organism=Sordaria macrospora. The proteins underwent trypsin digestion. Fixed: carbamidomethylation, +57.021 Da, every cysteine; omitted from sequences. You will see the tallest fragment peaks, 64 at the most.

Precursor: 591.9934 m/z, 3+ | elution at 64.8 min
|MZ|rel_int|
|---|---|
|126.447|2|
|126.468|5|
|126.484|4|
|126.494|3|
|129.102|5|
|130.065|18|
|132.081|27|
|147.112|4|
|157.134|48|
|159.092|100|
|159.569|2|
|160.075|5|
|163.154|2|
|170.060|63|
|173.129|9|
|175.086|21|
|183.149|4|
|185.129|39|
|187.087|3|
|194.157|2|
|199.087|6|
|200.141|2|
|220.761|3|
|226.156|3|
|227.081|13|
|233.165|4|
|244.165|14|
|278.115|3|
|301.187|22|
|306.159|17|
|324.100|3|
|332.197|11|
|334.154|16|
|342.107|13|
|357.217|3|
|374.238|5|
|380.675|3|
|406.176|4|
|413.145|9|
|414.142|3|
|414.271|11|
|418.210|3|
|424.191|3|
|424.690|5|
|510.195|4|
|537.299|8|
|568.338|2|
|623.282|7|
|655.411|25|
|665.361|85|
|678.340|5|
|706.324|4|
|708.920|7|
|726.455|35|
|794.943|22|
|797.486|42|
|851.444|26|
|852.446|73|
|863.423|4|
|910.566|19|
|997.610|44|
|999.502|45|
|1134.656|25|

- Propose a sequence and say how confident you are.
  1. WGDAPIHSLAAGALLGPK | high

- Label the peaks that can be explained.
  [(147.112, "y1 +K"), (244.165, "y2 +P"), (301.187, "y3 +G"), (414.271, "y4 +L"), (655.411, "y7 +GAL"), (726.455, "y8 +A"), (797.486, "y9 +A"), (910.566, "y10 +L"), (997.610, "y11 +S"), (1134.656, "y12 +H"), (129.102, "y1-H2O"), (226.156, "y2-H2O"), (159.092, "W immonium")]

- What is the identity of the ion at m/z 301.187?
  The identity of the m/z 301.187 peak is y3: the last 3 residues (GPK), charge 1+.

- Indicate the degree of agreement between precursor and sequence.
  m/z (calc) = 591.9931; error = +0.6 ppm.

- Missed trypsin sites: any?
  Zero missed sites.